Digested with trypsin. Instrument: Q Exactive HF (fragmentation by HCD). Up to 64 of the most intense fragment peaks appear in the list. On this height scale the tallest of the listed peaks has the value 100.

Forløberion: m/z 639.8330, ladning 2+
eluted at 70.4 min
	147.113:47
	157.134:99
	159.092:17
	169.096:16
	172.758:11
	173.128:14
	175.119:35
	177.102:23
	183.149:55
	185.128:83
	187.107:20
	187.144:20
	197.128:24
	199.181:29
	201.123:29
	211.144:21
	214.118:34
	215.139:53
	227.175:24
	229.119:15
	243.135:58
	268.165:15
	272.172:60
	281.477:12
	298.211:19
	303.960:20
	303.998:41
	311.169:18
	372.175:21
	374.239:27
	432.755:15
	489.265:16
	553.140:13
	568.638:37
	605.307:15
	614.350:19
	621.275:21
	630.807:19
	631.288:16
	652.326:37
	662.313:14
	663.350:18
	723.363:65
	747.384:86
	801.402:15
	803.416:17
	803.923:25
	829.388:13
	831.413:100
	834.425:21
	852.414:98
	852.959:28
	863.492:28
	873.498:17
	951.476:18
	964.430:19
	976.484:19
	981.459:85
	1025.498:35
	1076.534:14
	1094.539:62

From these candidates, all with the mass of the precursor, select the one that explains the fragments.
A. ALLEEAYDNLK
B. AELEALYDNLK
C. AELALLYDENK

The peptide is ALLEEAYDNLK (A). Matches among the b and y ions: 10 for A, 4 for B and 1 for C.

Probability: 0.99
Ion assignments: y1 (147.113) | a2 (157.134) | b2 (185.128) | b3 (298.211) | internal-LEE (372.175) | y3 (374.239) | y4 (489.265) | y5 (652.326) | y6 (723.363) | y7 (852.414) | y8-NH3 (964.430) | y8 (981.459) | y9-H2O (1076.534) | y9 (1094.539)